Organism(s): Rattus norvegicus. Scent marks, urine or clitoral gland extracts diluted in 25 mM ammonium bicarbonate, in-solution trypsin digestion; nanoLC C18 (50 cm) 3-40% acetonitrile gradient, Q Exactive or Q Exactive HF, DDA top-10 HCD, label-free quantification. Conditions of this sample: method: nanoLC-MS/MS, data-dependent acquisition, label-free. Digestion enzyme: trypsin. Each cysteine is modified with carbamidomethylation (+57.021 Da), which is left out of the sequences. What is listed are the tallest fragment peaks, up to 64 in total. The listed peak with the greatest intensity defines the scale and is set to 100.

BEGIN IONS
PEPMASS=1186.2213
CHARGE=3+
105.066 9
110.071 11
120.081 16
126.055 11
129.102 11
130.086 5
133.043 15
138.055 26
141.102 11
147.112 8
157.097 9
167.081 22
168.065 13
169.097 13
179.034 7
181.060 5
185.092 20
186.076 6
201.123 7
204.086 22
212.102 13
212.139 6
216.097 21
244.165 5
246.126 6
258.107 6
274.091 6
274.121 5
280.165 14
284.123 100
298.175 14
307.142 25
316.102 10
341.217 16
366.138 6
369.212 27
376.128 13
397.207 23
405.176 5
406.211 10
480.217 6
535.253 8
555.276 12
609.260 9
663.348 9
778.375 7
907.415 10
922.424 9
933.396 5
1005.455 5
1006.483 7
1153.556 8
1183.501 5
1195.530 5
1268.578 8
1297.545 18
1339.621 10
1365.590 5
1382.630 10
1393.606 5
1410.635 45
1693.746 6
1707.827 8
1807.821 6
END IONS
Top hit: no confident match